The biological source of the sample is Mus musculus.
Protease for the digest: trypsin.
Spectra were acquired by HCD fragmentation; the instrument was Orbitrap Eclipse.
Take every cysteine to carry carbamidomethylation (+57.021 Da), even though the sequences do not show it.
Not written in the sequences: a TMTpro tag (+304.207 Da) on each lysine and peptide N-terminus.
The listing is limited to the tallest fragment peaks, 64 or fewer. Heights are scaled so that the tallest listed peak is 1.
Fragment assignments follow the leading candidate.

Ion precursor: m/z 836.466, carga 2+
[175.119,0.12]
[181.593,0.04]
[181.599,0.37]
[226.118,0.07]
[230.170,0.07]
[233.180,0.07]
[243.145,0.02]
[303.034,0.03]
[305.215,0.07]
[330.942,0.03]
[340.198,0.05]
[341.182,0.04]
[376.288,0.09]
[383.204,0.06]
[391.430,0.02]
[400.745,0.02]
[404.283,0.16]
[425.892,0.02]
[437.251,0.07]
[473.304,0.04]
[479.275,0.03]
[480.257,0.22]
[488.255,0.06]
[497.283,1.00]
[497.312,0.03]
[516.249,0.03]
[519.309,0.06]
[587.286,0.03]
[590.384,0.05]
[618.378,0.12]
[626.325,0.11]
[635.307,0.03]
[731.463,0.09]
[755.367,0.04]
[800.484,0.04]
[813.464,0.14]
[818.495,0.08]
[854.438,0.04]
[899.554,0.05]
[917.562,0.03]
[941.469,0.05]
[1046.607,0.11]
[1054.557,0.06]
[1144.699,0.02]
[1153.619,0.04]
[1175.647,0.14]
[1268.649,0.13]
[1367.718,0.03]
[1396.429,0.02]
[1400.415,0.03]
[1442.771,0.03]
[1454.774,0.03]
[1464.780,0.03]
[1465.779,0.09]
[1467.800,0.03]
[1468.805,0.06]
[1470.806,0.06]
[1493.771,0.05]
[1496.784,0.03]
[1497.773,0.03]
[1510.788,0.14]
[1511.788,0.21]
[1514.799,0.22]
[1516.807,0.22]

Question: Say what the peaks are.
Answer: 175.119 is y1, 226.118 is internal-PQ, 305.215 is whole tag, 376.288 is a1, 383.204 is y3-NH3, 404.283 is b1, 479.275 is y4-H2O, 480.257 is y4-NH3, 497.283 is y4, 519.309 is b2, 590.384 is a3, 618.378 is b3, 626.325 is y5, 731.463 is b4, 755.367 is y6, 800.484 is b5-H2O, 818.495 is b5, 854.438 is y7, 899.554 is b6-H2O, 917.562 is b6, 941.469 is y8, 1046.607 is b7, 1054.557 is y9, 1153.619 is y10, 1175.647 is b8, 1268.649 is y11

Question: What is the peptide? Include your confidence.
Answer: VS[Formyl]VISVEEPPQR
Chance of being right: 90%

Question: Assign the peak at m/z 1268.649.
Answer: Identity of m/z 1268.649: y11 - the last 11 residues (SVISVEEPPQR), charge 1+.

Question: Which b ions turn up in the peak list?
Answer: b1, b2, b3, b4, b5, b6, b7 and b8.

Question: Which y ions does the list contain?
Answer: y1, y4, y5, y6, y7, y8, y9, y10 and y11.